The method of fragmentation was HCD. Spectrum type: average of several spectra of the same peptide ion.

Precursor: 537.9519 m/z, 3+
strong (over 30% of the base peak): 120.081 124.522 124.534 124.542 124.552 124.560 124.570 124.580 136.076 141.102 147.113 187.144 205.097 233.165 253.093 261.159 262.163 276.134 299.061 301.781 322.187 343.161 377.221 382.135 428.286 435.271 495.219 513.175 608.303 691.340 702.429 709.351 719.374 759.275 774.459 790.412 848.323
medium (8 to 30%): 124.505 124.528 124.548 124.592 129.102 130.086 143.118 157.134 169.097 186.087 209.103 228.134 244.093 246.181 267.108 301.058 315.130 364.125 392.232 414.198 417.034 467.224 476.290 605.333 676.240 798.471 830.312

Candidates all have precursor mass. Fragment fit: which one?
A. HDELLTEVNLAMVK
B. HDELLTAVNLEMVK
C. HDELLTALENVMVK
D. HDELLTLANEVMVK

The answer is D, HDELLTLANEVMVK. Ion types: b and y; matched: 9 for A, 8 for B, 10 for C and 12 for D.

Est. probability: 99%
Marked peaks: 129.10 is y1-H2O, 130.09 is y1-NH3, 147.11 is y1, 246.18 is y2, 253.09 is b2, 315.13 is int(ANE), 343.16 is int(NEV), 364.13 is b3-H2O, 377.22 is y3, 382.14 is b3, 414.20 is int(ANEV), 467.22 is a4, 476.29 is y4, 495.22 is b4, 605.33 is y5, 608.30 is b5, 691.34 is b6-H2O, 709.35 is b6, 719.37 is y6, 790.41 is y7